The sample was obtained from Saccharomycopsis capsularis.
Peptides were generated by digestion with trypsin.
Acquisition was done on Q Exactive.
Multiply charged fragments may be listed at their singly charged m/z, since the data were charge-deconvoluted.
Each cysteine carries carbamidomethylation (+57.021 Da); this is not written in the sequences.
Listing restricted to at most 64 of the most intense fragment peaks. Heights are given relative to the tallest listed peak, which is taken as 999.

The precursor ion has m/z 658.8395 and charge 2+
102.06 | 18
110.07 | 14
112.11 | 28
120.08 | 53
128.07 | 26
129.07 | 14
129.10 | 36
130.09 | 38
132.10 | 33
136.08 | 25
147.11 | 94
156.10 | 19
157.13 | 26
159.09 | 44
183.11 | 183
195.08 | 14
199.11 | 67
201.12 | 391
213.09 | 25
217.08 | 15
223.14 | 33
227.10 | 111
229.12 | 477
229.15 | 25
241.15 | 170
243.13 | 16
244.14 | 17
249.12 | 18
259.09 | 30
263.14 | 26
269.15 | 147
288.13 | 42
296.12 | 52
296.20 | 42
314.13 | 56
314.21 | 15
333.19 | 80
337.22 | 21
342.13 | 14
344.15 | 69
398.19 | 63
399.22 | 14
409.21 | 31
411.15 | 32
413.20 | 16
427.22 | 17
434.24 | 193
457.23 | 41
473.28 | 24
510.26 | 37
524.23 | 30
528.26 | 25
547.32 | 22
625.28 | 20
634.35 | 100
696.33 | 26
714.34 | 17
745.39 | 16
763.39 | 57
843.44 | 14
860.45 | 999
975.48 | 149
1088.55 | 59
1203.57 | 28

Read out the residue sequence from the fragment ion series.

From precursor m/z 658.8395 and charge 2+, the neutral mass comes to 1315.664 Da.

In the y series, reading runs from the C-terminus and begins at water plus a proton (19.018):
y1 147.11: +128.09 = K
y2 333.19: +186.08 = W
y3 434.24: +101.05 = T
y4 547.32: +113.08 = L/I
y5 634.35: +87.03 = S
y6 763.39: +129.04 = a gap consistent with E
y7 860.45: +97.06 = P
y8 975.48: +115.03 = D
y9 1088.55: +113.07 = L/I
End of the y ladder to MH+: 228.12 = a gap that fits D + L/I, or E + V (order open)

In the b series, reading runs from the N-terminus and begins at a proton (1.007):
b2 229.12: +228.11 = a gap that fits D + L/I, or E + V, or M + P (order open)
b4 457.23: +228.11 = a gap that fits D + L/I, or E + V, or M + P (order open)

From these steps alone: {228.11}LDP{129.04}SLTWK. Leu and Ile weigh the same, so both are written L.

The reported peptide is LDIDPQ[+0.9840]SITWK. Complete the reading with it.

228.11 Da is LD, whose residues add up to 228.111.
129.04 Da is Q[+0.9840], whose residues add up to 129.043.
Whole peptide: calculated 1315.666 Da, measured 1315.664.

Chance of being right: 99%
Matched peaks:
y1-H2O 129.10
y1-NH3 130.09
y1 147.11
imm(W) 159.09
internal PQ[+0.9840]-CO 199.11
a2 201.12
internal DP 213.09
internal Q[+0.9840]S 217.08
internal PQ[+0.9840] 227.10
b2 229.12
internal TW 288.13
internal PQ[+0.9840]S-H2O 296.12
internal PQ[+0.9840]S 314.13
y2 333.19
internal DPQ[+0.9840] 342.13
internal DID 344.15
y3 434.24
b4 457.23
internal PQ[+0.9840]SIT 528.26
y4 547.32
y5 634.35
y6-H2O 745.39
y6 763.39
y7 860.45
y8 975.48
y9 1088.55